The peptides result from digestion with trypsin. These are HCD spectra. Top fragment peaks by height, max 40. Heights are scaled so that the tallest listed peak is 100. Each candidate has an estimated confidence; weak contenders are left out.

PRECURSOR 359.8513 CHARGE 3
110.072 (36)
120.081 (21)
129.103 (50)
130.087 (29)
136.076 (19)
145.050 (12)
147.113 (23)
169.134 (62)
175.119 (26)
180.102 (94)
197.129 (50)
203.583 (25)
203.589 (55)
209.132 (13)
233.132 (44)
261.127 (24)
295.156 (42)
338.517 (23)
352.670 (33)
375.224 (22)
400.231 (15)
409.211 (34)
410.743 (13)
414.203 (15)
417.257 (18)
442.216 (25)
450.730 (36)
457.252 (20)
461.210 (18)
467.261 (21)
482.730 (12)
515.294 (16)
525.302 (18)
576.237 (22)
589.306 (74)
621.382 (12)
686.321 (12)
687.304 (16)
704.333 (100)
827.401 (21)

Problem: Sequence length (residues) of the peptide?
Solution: Length: 9 residues.

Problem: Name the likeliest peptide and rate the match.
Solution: LM(ox)LDGDRNK
Chance of being right: 0.99
Alternative assignments: -

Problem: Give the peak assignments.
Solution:
- y6, 704.333
- y5, 589.306
- b2-CH4SO, 197.129
- y1-H2O, 129.103
- a2, 233.132
- y5(2+), 295.156
- y8-CH4SO(2+), 450.730
- y7(2+), 409.211
- y6(2+), 352.670
- y1-NH3, 130.087
- b2, 261.127
- p-CH4SO(3+), 338.517
- y1, 147.113
- y3, 417.257
- y6-NH3, 687.304
- y3-NH3, 400.231
- y3(2+), 209.132
- y6-H2O, 686.321
- y8(2+), 482.730

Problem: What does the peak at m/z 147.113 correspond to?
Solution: mz=147.113; ion=y1; description=the last residue (K), charge 1+

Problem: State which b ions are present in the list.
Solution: b2.